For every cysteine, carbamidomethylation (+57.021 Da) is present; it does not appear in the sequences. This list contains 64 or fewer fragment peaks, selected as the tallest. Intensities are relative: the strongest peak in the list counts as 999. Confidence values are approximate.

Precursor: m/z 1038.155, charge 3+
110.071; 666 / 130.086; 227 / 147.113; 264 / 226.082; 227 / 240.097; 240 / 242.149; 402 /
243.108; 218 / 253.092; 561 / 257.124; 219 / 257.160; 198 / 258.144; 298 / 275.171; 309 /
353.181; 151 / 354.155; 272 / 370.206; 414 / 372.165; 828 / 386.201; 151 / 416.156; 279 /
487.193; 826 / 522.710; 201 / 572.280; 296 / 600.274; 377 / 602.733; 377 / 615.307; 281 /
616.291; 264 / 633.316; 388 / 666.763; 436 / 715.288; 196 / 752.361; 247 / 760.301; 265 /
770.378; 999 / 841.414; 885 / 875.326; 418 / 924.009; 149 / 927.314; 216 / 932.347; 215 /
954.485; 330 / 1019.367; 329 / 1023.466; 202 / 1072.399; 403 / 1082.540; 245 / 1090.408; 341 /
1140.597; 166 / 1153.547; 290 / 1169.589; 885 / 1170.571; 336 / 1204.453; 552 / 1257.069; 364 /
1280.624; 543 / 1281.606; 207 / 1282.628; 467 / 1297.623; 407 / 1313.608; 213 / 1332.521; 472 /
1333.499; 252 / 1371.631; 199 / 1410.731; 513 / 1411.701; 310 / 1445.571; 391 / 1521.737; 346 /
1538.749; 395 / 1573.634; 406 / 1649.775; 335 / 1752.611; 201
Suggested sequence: AYHDLCDGSANQLQQLQSQLAHQTEQK selected as M+1
Est. probability: 75%
Close rivals: AYHDLCDGSANQLQQ(deam)LQSQLAHQTEQK, 5%; AYHDLCDGSANQLQ(deam)QLQSQLAHQTEQK, 5%
Source protein: Microtubule-actin cross-linking factor 1, isoforms 1/2/3/4/5 (MACF1, Q9UPN3)
Protein positions: 1517-1543
Protein's organism: Homo sapiens
Observed mass: 3111.443 Da (M+1 peak)
Fragment matches under the best match:
* 110.071 = immonium H
* 130.086 = y_1-NH3
* 147.113 = y_1
* 242.149 = internal-QL
* 243.108 = internal-NQ
* 253.092 = internal-HD
* 257.124 = internal-QQ
* 257.160 = y_2-H2O
* 258.144 = y_2-NH3
* 275.171 = y_2
* 354.155 = b_3-H2O
* 370.206 = internal-QLQ
* 372.165 = b_3
* 386.201 = y_3-H2O
* 416.156 = internal-YHD
* 487.193 = b_4
* 572.280 = a_5
* 600.274 = b_5
* 602.733 = b_11²⁺
* 615.307 = y_5-H2O
* 616.291 = y_5-NH3
* 633.316 = y_5
* 666.763 = b_12²⁺
* 752.361 = y_6-H2O
* 760.301 = b_6
* 770.378 = y_6
* 841.414 = y_7
* 875.326 = b_7
* 932.347 = b_8
* 954.485 = y_8
* 1019.367 = b_9
* 1072.399 = b_10-H2O
* 1082.540 = y_9
* 1090.408 = b_10
* 1169.589 = y_10
* 1204.453 = b_11
* 1280.624 = y_11-NH3
* 1297.623 = y_11
* 1332.521 = b_12
* 1410.731 = y_12
* 1521.737 = y_13-NH3
* 1573.634 = b_14

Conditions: Species: Homo sapiens. Experimental condition: clinical group: histologically normal; time: adult; material: B cells; extract: basic reversed-phase peptide fractionation; method: basic reversed-phase fractionation, LTQ Orbitrap Elite; fraction: 15. The protease here was trypsin. Acquired with HCD fragmentation.